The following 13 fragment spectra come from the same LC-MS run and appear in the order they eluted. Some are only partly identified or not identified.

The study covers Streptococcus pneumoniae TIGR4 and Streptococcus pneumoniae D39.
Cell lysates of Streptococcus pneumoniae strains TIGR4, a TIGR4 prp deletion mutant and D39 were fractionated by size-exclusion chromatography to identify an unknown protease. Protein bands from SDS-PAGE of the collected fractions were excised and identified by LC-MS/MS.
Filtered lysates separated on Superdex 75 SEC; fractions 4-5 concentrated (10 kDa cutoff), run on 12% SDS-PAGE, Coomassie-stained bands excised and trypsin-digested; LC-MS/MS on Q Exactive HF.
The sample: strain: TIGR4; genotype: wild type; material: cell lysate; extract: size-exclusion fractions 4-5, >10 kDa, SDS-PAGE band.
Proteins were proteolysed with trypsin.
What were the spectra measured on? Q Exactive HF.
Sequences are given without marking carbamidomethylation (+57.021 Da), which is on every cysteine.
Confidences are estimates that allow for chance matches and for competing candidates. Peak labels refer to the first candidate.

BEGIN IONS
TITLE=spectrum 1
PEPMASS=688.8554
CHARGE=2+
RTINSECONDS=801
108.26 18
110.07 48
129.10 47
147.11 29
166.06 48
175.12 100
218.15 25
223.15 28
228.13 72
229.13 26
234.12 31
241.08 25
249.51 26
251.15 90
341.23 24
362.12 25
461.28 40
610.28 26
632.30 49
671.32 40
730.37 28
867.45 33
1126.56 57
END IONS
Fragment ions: 110.07 imm(H); 175.12 y1; 223.15 a2; 228.13 internal VQ; 251.15 b2; 632.30 y11^2+; 730.37 y6; 867.45 y7; 1126.56 y10
Proposed peptide: LHGTTHNVVQDR
Conf.: good
PTMs: none | Chemical formula: C57H93N21O19 | Explained intensity: 54% | Cleavages seen: 5 of 11 | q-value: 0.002 | Precursor neutral mass: 1375.696 Da

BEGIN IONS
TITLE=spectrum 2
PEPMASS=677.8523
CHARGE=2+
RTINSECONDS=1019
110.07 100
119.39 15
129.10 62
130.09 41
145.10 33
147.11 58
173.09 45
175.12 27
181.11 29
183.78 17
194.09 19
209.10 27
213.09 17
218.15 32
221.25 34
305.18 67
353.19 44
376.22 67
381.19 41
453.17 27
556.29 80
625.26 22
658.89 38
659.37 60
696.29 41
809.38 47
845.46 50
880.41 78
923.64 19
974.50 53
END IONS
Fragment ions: 110.07 imm(H); 129.10 y1-H2O; 130.09 y1-NH3; 145.10 a2; 147.11 y1; 173.09 b2; 181.11 internal AH-CO; 209.10 internal AH; 218.15 y2; 305.18 y3; 353.19 a4; 376.22 y4; 381.19 b4; 453.17 internal AHED; 556.29 y11^2+; 625.26 b6; 696.29 b7; 809.38 b8; 845.46 y9; 880.41 b9; 974.50 y10
Proposed peptide: TAAHEDAIAVASAK
Conf.: firm
PTMs: none | Chemical formula: C57H95N17O21 | Explained intensity: 81% | Cleavages seen: 12 of 13 | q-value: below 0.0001 | Precursor neutral mass: 1353.690 Da

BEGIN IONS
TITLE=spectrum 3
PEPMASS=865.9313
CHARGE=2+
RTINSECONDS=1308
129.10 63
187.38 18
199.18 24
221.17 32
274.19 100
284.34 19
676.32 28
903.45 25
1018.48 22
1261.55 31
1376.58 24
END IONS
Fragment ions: 199.18 a2; 274.19 y2; 676.32 y6; 903.45 y8; 1018.48 y9; 1261.55 y11; 1376.58 y12
Proposed peptide: LLKDNEDNLTGEDVR
Conf.: good
PTMs: none | Chemical formula: C71H119N21O29 | Explained intensity: 66% | Cleavages seen: 6 of 14 | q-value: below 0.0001 | Precursor neutral mass: 1729.848 Da

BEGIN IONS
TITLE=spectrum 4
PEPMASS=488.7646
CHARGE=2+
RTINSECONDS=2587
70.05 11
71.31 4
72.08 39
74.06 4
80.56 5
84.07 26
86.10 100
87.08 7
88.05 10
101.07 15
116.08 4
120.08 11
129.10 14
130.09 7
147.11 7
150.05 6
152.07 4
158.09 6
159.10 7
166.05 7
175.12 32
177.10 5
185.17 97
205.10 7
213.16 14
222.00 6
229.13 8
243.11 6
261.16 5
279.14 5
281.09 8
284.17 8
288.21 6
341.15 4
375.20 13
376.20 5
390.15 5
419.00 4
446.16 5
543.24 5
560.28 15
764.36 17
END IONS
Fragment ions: 72.08 imm(V); 86.10 imm(L/I); 101.07 imm(Q); 120.08 imm(F); 129.10 y1-H2O; 130.09 y1-NH3; 147.11 y1; 185.17 a2; 213.16 b2; 243.11 internal QN; 261.16 y2; 375.20 y3; 560.28 y5; 764.36 y7
Proposed peptide: VIGFGQNNK
Conf.: firm
PTMs: none | Chemical formula: C43H69N13O13 | Explained intensity: 63% | Cleavages seen: 5 of 8 | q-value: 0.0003 | Precursor neutral mass: 975.515 Da

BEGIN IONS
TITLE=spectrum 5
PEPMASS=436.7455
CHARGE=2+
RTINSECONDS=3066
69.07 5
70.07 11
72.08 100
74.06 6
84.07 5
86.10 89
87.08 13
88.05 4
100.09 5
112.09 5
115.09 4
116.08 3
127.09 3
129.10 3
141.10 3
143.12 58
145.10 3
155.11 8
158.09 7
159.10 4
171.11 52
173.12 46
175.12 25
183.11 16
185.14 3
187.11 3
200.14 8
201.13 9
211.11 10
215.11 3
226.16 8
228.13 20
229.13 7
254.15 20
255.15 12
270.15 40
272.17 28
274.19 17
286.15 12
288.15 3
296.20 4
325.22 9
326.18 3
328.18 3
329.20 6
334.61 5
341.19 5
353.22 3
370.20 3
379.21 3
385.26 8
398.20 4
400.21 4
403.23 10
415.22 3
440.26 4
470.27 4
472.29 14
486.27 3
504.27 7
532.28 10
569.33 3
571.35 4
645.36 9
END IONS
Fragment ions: 72.08 imm(V); 86.10 imm(L/I); 112.09 imm(R-NH3); 158.09 y1-NH3; 175.12 y1; 200.14 a2; 211.11 b2-NH3; 228.13 b2; 274.19 y2; 403.23 y3; 532.28 y4; 645.36 y5
Proposed peptide: INIEEVR
Conf.: good
PTMs: none | Chemical formula: C37H65N11O13 | Explained intensity: 38% | Cleavages seen: 5 of 6 | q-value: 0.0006 | Precursor neutral mass: 871.476 Da

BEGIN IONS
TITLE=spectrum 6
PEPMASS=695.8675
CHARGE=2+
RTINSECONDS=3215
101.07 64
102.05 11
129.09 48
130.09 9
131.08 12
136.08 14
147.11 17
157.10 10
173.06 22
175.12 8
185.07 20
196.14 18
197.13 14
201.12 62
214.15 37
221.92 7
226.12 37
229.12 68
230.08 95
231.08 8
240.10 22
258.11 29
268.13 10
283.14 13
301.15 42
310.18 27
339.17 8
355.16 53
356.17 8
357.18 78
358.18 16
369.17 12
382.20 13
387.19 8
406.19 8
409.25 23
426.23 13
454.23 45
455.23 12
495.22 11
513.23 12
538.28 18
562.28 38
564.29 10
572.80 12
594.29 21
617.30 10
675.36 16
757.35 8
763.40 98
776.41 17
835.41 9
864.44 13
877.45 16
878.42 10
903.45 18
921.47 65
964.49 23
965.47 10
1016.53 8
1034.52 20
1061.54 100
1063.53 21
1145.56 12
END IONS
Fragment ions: 101.07 imm(Q); 102.05 imm(E); 130.09 y1-NH3; 136.08 imm(Y); 147.11 y1; 201.12 a2; 229.12 b2; 310.18 y2; 339.17 b3-H2O; 355.16 internal PQE; 357.18 b3; 382.20 y6^2+; 409.25 y3; 454.23 internal PQEV; 538.28 y4; 572.80 y10-H2O^2+; 617.30 internal PQEVY; 763.40 y6; 864.44 y7; 903.45 y8-H2O; 921.47 y8; 1016.53 y9-H2O
Proposed peptide: VEQIGTPQEVYK
Conf.: firm
PTMs: none | Chemical formula: C62H99N15O21 | Explained intensity: 45% | Cleavages seen: 9 of 11 | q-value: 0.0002 | Precursor neutral mass: 1389.720 Da

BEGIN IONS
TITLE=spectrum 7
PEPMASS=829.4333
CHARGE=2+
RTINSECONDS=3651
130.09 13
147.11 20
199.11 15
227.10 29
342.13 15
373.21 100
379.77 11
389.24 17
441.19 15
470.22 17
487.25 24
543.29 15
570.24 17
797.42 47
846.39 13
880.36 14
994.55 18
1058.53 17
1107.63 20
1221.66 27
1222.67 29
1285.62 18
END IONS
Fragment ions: 130.09 y1-NH3; 147.11 y1; 373.21 y3; 470.22 y4-NH3; 487.25 y4; 846.39 b7; 1058.53 b9; 1221.66 b11-CH4SO
Proposed peptide: DREGIM(ox)QLVINPEK
Conf.: good
PTMs: oxidation on M6 | Chemical formula: C70H120N20O24S | Explained intensity: 45% | Cleavages seen: 5 of 13 | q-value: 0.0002 | Precursor neutral mass: 1656.852 Da

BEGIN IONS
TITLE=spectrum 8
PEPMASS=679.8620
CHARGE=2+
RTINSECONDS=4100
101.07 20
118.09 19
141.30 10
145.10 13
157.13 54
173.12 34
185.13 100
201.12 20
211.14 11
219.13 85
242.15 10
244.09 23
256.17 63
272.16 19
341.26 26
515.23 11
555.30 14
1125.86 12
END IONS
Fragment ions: 101.07 imm(Q); 118.09 y1; 157.13 a2; 185.13 b2; 201.12 y2-H2O; 219.13 y2; 242.15 internal AIG; 244.09 internal DQ; 256.17 b3; 272.16 y3-H2O
Proposed peptide: LAAIGESLDQAATV
Conf.: good
PTMs: none | Chemical formula: C58H99N15O22 | Explained intensity: 76% | Cleavages seen: 4 of 13 | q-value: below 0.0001 | Precursor neutral mass: 1357.709 Da

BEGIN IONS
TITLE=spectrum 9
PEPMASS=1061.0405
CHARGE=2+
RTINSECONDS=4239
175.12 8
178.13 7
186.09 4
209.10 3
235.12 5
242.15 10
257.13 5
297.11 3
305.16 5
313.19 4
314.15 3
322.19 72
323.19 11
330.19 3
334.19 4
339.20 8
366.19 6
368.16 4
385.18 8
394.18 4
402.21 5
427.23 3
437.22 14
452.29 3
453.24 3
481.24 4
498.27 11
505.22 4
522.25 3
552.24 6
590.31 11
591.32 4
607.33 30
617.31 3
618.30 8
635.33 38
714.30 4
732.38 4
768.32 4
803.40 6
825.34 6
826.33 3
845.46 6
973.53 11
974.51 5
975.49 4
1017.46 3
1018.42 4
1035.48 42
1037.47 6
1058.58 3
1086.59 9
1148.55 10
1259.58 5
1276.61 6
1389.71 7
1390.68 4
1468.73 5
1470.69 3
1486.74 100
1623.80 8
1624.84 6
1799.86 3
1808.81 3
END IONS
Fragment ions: 175.12 y1; 186.09 internal AN; 209.10 internal AH; 235.12 internal HP; 242.15 b2; 257.13 internal ANA; 305.16 y2-NH3; 313.19 b3; 314.15 internal QAN; 322.19 y2; 339.20 internal PIQ; 385.18 internal QANA; 394.18 internal ANAH; 427.23 b4; 437.22 y3; 452.29 internal PIQL; 481.24 b5-NH3; 498.27 b5; 552.24 y4; 607.33 a6; 617.31 b6-H2O; 618.30 b6-NH3; 635.33 b6; 732.38 b7; 768.32 y6; 803.40 y14-H2O^2+; 825.34 y7; 845.46 b8; 973.53 b9; 1017.46 y9-H2O; 1035.48 y9; 1086.59 b10; 1148.55 y10; 1259.58 y11-NH3; 1276.61 y11; 1389.71 y12; 1468.73 y13-H2O; 1486.74 y13; 1623.80 y14; 1799.86 b17
Proposed peptide: LQANAHPIQLPIGSEDDFR
Conf.: firm
PTMs: none | Chemical formula: C93H145N27O30 | Explained intensity: 82% | Cleavages seen: 15 of 18 | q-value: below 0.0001 | Precursor neutral mass: 2120.066 Da

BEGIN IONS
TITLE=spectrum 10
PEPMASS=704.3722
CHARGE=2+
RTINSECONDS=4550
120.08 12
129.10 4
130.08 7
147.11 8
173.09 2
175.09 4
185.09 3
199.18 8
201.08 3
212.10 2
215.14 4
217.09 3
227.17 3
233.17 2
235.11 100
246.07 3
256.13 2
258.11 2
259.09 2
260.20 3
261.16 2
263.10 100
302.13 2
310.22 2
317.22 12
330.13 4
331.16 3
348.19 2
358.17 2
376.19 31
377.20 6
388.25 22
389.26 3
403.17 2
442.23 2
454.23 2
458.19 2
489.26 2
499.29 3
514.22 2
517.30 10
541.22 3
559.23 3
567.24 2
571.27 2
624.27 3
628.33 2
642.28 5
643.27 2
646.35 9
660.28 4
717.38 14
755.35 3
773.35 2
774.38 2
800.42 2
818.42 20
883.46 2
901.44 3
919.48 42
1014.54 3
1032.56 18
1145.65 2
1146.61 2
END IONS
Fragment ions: 120.08 imm(F); 129.10 y1-H2O; 147.11 y1; 173.09 internal TA; 199.18 internal LL-CO; 215.14 internal LT; 227.17 internal LL; 233.17 internal FL-CO; 235.11 a2; 258.11 internal EAG; 259.09 internal EE; 260.20 y2; 261.16 internal FL; 263.10 b2; 317.22 y3; 330.13 internal AEE; 348.19 a3; 358.17 b3-H2O; 376.19 b3; 388.25 y4; 489.26 b4; 499.29 y5-H2O; 517.30 y5; 628.33 y6-H2O; 646.35 y6; 717.38 y7; 800.42 y8-H2O; 818.42 y8; 919.48 y9; 1014.54 y10-H2O; 1032.56 y10; 1145.65 y11
Proposed peptide: DFLLTTAEEAGIK
Conf.: firm
PTMs: none | Chemical formula: C63H102N14O22 | Explained intensity: 83% | Cleavages seen: 11 of 12 | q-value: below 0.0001 | Precursor neutral mass: 1406.730 Da

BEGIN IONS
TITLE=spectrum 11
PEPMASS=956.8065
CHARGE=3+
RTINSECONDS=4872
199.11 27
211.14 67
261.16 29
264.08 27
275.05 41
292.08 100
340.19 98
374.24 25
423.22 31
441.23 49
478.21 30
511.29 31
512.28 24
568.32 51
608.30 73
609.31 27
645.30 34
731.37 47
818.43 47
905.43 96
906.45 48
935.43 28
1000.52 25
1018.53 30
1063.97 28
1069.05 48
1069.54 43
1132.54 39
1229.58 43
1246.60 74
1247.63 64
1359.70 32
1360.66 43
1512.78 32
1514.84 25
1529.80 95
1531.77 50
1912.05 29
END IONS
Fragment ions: 199.11 internal TP; 211.14 internal PI; 261.16 y2; 264.08 a2; 292.08 b2; 374.24 y3; 511.29 y4; 568.32 y5; 608.30 internal PEGPNI; 731.37 y6; 818.43 y7; 905.43 y8; 1000.52 y9-H2O; 1018.53 y9; 1069.05 y20^2+; 1229.58 y11-NH3; 1246.60 y11; 1359.70 y12; 1360.66 y25-NH3^2+; 1512.78 y14-NH3; 1529.80 y14
Proposed peptide: MCPIETPEGPNIGLINNLSSYGHLNK
Conf.: firm
PTMs: only the fixed ones | Chemical formula: C124H198N34O40S2 | Explained intensity: 60% | Cleavages seen: 13 of 25 | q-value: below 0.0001 | Precursor neutral mass: 2867.398 Da

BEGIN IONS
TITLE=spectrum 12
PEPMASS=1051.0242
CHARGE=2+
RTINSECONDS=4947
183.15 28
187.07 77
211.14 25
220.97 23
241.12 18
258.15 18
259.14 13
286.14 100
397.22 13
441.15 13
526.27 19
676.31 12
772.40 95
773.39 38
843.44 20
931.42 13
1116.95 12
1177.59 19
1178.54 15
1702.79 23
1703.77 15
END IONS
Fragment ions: 183.15 internal IP-CO; 187.07 b2; 211.14 internal IP; 258.15 a3; 286.14 b3; 526.27 internal PIWE; 772.40 y7; 843.44 y8
Proposed peptide: DAVIPIWEGYNAPGGWVEK
Conf.: good
PTMs: none | Chemical formula: C99H141N23O28 | Explained intensity: 63% | Cleavages seen: 4 of 18 | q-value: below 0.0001 | Precursor neutral mass: 2100.034 Da

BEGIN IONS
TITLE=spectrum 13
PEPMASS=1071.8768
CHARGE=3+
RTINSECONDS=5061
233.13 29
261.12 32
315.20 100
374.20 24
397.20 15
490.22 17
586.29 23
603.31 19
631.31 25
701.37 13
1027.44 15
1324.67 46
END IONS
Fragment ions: 233.13 internal PY-CO; 261.12 internal PY; 315.20 y3; 374.20 internal LPY; 586.29 b5-NH3; 603.31 b5; 631.31 internal PYLQE; 701.37 y7; 1324.67 y13
Proposed peptide: ILFNDIM(ox)PEGLPYLQEPNNANLTEGVPAK
Conf.: tentative
Precursor neutral mass: 3212.609 Da